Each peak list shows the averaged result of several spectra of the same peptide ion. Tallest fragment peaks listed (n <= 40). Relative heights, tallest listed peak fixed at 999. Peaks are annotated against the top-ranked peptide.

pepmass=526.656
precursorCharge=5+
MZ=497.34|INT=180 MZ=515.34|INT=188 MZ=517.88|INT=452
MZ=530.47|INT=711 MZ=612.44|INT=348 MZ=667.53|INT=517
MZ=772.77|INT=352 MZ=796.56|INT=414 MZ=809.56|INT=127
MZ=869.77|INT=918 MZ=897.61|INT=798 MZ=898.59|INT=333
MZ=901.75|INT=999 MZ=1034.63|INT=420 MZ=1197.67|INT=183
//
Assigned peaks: 530.47 y4; 667.53 y5; 796.56 y6; 897.61 y7; 1034.63 y8; 517.88 y8^2; 1197.67 y9; 901.75 y14^2; 612.44 b15^3; 898.59 y7 isotope
Candidates, best first:
- ESPYLTHPVFNM[Oxidation]YHTEHELLR, probability 0.90
PTMs: oxidation on M12
Molecular formula: C119H173N31O35S

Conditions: The sample material stems from Zea mays. The data were collected using HCD fragmentation. Fragment m/z values are accurate only to about 0.5.